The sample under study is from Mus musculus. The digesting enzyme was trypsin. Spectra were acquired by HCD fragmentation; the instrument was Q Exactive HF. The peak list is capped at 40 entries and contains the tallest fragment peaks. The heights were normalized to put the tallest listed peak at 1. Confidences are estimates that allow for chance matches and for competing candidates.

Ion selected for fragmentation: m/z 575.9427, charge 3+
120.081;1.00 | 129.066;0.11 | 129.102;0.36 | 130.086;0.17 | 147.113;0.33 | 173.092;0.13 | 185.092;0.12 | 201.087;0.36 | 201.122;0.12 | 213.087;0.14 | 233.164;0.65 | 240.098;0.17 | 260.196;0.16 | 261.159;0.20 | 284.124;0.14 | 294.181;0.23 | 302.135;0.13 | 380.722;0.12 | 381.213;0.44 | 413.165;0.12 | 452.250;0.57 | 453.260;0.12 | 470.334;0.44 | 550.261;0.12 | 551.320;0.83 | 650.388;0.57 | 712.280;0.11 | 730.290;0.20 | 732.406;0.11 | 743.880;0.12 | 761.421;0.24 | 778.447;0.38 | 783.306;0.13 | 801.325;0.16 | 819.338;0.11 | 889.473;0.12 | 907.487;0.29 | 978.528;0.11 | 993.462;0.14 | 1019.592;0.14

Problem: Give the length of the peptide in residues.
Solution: Number of residues: 16.

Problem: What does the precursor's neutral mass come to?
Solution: The expression (m/z − 1.00728) × 3 evaluates to 1724.806 Da.

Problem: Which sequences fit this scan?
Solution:
#1 ETAETDTAEQVVASFK, 99%

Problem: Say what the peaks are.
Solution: 120.081: Imm-F, 129.102: y1-H2O, 130.086: y1-NH3, 147.113: y1, 173.092: internal TA, 201.087: internal AE, 213.087: b2-H2O, 284.124: b3-H2O, 294.181: y2, 302.135: b3, 380.722: y7-H2O++, 381.213: y3, 413.165: b4-H2O, 452.250: y4, 551.320: y5, 650.388: y6, 730.290: b7-H2O, 761.421: y7-NH3, 778.447: y7, 801.325: b8-H2O, 819.338: b8, 889.473: y8-H2O, 907.487: y8, 978.528: y9